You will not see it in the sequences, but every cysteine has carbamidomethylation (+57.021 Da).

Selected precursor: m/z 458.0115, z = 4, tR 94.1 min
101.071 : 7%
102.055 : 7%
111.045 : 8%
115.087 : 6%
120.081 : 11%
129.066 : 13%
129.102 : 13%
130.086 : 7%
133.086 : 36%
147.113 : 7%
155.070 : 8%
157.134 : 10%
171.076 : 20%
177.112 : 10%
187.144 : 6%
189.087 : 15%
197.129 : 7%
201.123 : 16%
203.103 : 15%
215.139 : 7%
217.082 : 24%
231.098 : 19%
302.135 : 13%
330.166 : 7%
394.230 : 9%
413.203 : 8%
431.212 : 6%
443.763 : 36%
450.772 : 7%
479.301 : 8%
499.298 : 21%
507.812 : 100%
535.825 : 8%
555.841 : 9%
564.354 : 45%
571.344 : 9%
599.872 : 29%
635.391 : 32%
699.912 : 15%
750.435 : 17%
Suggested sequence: TDITEAALGALRQSRVK
Confidence in the match: very strong
Alternative assignments: none
Mass error: +0.1 ppm
Cleavages seen: 9 of 16
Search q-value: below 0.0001
Source protein: NADPH:adrenodoxin oxidoreductase, mitochondrial (Fdxr, Q61578)
Location: 208-224
Taxon: Mus musculus
Measured neutral mass: 1828.017 Da
Fragment ions: {"y1": 147.113, "y8^2+": 479.301, "y9^2+": 507.812, "y10^2+": 564.354, "y11^2+": 599.872, "y12^2+": 635.391, "y13^2+": 699.912, "y14^2+": 750.435, "b2": 217.082, "b3": 330.166, "b4": 431.212, "y1-18": 129.102, "y1-17": 130.086, "y9-17^2+": 499.298, "y10-17^2+": 555.841, "b4-18": 413.203, "a2": 189.087, "internal-GA": 129.066, "internal-IT-28": 187.144, "internal-IT-18": 197.129, "internal-TE-28": 203.103, "internal-IT": 215.139, "internal-TE": 231.098, "internal-TEA": 302.135, "immonium Q": 101.071, "immonium E": 102.055}

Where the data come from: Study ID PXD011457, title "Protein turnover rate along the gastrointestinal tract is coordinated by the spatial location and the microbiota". The sample material stems from Mus musculus. Recorded for this sample: fraction: SAX fraction pH 11. Digestion protease: trypsin. The data were collected using HCD fragmentation.